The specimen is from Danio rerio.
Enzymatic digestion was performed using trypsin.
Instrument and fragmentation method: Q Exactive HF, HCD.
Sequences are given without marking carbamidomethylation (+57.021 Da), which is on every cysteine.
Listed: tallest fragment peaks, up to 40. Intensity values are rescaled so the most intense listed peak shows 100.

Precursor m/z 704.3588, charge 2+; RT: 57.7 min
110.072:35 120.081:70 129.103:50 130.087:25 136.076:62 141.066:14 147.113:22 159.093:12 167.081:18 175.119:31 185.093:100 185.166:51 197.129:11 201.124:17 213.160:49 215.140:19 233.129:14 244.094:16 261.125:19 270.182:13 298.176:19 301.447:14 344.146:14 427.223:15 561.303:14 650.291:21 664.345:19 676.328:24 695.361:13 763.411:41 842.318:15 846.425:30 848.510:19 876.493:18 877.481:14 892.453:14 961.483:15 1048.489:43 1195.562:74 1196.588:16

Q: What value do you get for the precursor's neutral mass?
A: Mass (neutral) 1406.703 Da, computed as (m/z − 1.00728) × 2.

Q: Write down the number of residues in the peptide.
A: Length: 13 residues.

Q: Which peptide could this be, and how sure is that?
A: IVFSDGLDDSIAR
Conf.: 0.99

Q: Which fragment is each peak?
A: immonium F at 120.081; y1 at 175.119; a2 at 185.166; b2 at 213.160; LDD internal at 344.146; y5 at 561.303; y6 at 676.328; precursor-18^2 at 695.361; y10 at 1048.489; y11 at 1195.562

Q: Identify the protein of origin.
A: Collagen alpha-6(VI) chain isoform X1 (LOC100535278, A0AC58H351), residues 1697 to 1709.

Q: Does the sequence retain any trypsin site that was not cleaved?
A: Count: 0.

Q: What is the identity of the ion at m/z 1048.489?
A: Assignment for m/z 1048.489: y10, i.e. the last 10 residues (SDGLDDSIAR), charge 1+.